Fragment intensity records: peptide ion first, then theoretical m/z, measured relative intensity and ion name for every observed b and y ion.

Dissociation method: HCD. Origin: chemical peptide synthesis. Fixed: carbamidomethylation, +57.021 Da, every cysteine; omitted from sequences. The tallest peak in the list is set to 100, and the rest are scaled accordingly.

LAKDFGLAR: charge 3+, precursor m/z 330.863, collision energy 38
1) (175.119, 95) [y1]
2) (180.124, 1) [y3(2+)]
3) (185.128, 9) [b2]
4) (246.156, 73) [y2]
5) (359.240, 24) [y3]
6) (403.730, 3) [y7(2+)]
7) (416.262, 63) [y4]
8) (428.250, 3) [b4]
9) (563.330, 100) [y5]
10) (632.340, 1) [b6]
11) (678.357, 83) [y6]
12) (806.452, 2) [y7]

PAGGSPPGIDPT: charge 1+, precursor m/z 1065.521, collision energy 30
1) (217.118, 2) [y2]
2) (283.140, 2) [b4]
3) (332.145, 3) [y3]
4) (370.172, 8) [b5]
5) (467.225, 14) [b6]
6) (599.304, 8) [y6]
7) (621.299, 6) [b8]
8) (696.356, 100) [y7]
9) (734.383, 18) [b9]
10) (849.410, 35) [b10]

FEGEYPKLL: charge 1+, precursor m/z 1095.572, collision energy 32
1) (245.186, 3) [y2]
2) (277.118, 18) [b2]
3) (334.140, 13) [b3]
4) (373.281, 13) [y3]
5) (463.182, 23) [b4]
6) (470.334, 100) [y4]
7) (626.246, 8) [b5]
8) (633.397, 16) [y5]
9) (723.298, 5) [b6]
10) (819.461, 7) [y7]
11) (851.393, 6) [b7]
12) (948.504, 2) [y8]
13) (964.477, 35) [b8]

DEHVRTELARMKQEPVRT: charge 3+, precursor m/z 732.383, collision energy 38
1) (120.066, 41) [y1]
2) (245.077, 24) [b2]
3) (276.167, 18) [y2]
4) (382.136, 100) [b3]
5) (434.201, 24) [b7(2+)]
6) (472.288, 88) [y4]
7) (481.204, 18) [b4]
8) (601.330, 18) [y5]
9) (604.313, 29) [b10(2+)]
10) (608.335, 12) [y10(2+)]
11) (637.305, 18) [b5]
12) (664.877, 41) [y11(2+)]
13) (729.389, 82) [y6]
14) (733.880, 18) [b12(2+)]
15) (779.922, 24) [y13(2+)]
16) (857.484, 41) [y7]
17) (862.431, 65) [b14(2+)]
18) (867.396, 35) [b7]
19) (960.491, 18) [b16(2+)]
20) (988.524, 35) [y8]
21) (1051.517, 18) [b9]

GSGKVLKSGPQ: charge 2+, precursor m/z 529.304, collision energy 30
1) (145.061, 8) [b2]
2) (147.076, 46) [y1]
3) (244.129, 74) [y2]
4) (301.151, 21) [y3]
5) (330.177, 21) [b4]
6) (388.183, 20) [y4]
7) (407.743, 2) [b9(2+)]
8) (428.766, 18) [y8(2+)]
9) (429.246, 54) [b5]
10) (456.269, 10) [b10(2+)]
11) (457.277, 32) [y9(2+)]
12) (500.793, 23) [y10(2+)]
13) (516.278, 41) [y5]
14) (542.330, 34) [b6]
15) (629.362, 100) [y6]
16) (670.425, 9) [b7]
17) (728.430, 97) [y7]
18) (757.457, 7) [b8]
19) (814.478, 16) [b9]
20) (856.525, 3) [y8]
21) (913.547, 4) [y9]

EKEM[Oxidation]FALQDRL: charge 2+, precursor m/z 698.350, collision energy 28
1) (132.102, 1) [y1]
2) (258.145, 19) [b2]
3) (288.203, 45) [y2]
4) (387.187, 44) [b3]
5) (403.230, 39) [y3]
6) (531.289, 65) [y4]
7) (534.223, 14) [b4]
8) (569.782, 7) [y9(2+)]
9) (632.803, 45) [b10(2+)]
10) (633.829, 60) [y10(2+)]
11) (644.373, 74) [y5]
12) (681.291, 14) [b5]
13) (715.410, 100) [y6]
14) (752.328, 8) [b6]
15) (862.478, 69) [y7]
16) (865.412, 9) [b7]
17) (993.471, 3) [b8]
18) (1009.514, 44) [y8]
19) (1108.498, 9) [b9]
20) (1138.556, 78) [y9]

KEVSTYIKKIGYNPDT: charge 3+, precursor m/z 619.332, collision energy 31
1) (120.066, 25) [y1]
2) (235.092, 9) [y2]
3) (258.145, 7) [b2]
4) (332.145, 100) [y3]
5) (357.213, 11) [b3]
6) (444.245, 3) [b4]
7) (446.188, 7) [y4]
8) (539.319, 7) [b9(2+)]
9) (545.293, 16) [b5]
10) (574.819, 2) [y10(2+)]
11) (624.372, 5) [b11(2+)]
12) (705.903, 25) [b12(2+)]
13) (708.356, 24) [b6]
14) (750.391, 4) [y13(2+)]
15) (762.925, 87) [b13(2+)]
16) (799.925, 12) [y14(2+)]
17) (821.440, 15) [b7]
18) (864.446, 16) [y15(2+)]
19) (868.965, 16) [b15(2+)]
20) (907.452, 7) [y8]
21) (949.535, 5) [b8]
22) (1035.547, 7) [y9]

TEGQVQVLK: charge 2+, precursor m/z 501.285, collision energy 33
1) (147.113, 37) [y1]
2) (231.098, 72) [b2]
3) (244.166, 3) [y4(2+)]
4) (260.197, 30) [y2]
5) (288.119, 8) [b3]
6) (359.265, 29) [y3]
7) (416.178, 6) [b4]
8) (487.324, 28) [y4]
9) (515.246, 3) [b5]
10) (586.392, 31) [y5]
11) (643.305, 2) [b6]
12) (714.451, 7) [y6]
13) (771.472, 100) [y7]
14) (900.515, 10) [y8]

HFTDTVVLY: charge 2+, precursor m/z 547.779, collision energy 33
1) (182.081, 56) [y1]
2) (285.135, 31) [b2]
3) (295.165, 54) [y2]
4) (351.166, 3) [b6(2+)]
5) (386.182, 4) [b3]
6) (501.209, 11) [b4]
7) (602.257, 36) [b5]
8) (701.325, 100) [b6]
9) (800.394, 78) [b7]
10) (913.478, 7) [b8]